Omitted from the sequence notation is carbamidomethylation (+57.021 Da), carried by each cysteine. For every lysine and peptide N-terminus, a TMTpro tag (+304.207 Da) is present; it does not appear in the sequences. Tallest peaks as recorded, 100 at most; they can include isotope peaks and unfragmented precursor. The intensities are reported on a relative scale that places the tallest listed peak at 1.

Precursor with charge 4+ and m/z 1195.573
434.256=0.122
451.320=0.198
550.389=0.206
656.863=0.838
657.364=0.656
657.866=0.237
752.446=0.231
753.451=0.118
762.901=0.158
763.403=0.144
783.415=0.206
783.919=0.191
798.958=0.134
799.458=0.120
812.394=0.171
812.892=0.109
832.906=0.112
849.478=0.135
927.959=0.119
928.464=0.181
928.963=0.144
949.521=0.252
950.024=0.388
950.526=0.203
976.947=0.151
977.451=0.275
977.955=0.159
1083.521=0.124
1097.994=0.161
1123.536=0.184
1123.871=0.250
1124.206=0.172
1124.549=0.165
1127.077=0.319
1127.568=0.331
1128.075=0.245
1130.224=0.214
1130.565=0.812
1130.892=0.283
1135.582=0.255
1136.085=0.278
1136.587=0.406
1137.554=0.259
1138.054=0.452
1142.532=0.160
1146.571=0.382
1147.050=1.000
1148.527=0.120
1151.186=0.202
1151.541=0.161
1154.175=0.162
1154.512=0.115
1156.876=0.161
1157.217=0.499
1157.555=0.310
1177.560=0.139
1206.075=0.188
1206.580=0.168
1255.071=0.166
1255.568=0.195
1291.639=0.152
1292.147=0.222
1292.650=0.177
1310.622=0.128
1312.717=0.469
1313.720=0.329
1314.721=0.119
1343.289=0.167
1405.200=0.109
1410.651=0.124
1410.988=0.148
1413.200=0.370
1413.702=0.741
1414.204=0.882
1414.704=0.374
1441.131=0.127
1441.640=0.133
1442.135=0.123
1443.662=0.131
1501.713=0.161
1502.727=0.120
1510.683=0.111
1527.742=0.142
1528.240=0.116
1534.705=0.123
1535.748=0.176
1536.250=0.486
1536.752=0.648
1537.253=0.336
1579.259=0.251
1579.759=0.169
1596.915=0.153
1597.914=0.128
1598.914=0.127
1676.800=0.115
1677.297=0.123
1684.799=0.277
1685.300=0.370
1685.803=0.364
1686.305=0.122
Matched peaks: 451.320 is y1; 550.389 is y2; 752.446 is y4; 1596.915 is y9; 798.958 is y9(2+); 849.478 is y10(2+); 949.521 is y12(2+); 1135.582 is y15(2+); 1413.200 is y21(2+); 1535.748 is y24(2+); 1579.259 is y25(2+); 434.256 is b1; 1343.289 is b33(3+); 1410.651 is b35(3+); 1443.662 is b36(3+); 1127.077 is y15-17(2+); 1312.717 is b10-98; 656.863 is b10-98(2+); 762.901 is b12-98(2+); 657.364 is b10-98(2+) M+1; 657.866 is b10-98(2+) M+2; 753.451 is y4 M+1; 763.403 is b12-98(2+) M+1; 799.458 is y9(2+) M+1; 950.024 is y12(2+) M+1; 950.526 is y12(2+) M+2; 1127.568 is y15-17(2+) M+1; 1128.075 is y15-17(2+) M+2; 1136.085 is y15(2+) M+1; 1136.587 is y15(2+) M+2; 1313.720 is b10-98 M+1; 1314.721 is b10-98 M+2; 1410.988 is b35(3+) M+1; 1413.702 is y21(2+) M+1; 1414.204 is y21(2+) M+2; 1414.704 is y21(2+) M+3; 1536.250 is y24(2+) M+1; 1536.752 is y24(2+) M+2; 1537.253 is y24(2+) M+3; 1579.759 is y25(2+) M+1; 1597.914 is y9 M+1; 1598.914 is y9 M+2
Interpretation: ETPAGERALT(ph)PDSASSGANPESQEDAETPAKEDSDVK (75%); ET(ph)PAGERALTPDSASSGANPESQEDAETPAKEDSDVK (15%)
These differ only in where the modification sits.
Protein match: Pleckstrin homology domain-containing family O member 2 (Plekho2, Q8K124)

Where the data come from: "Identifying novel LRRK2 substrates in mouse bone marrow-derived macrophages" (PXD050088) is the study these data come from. Sample: Mus musculus. Experimental condition: material: bone marrow-derived macrophages. Proteins were cut into peptides with trypsin. Instrument: Orbitrap Eclipse, CID.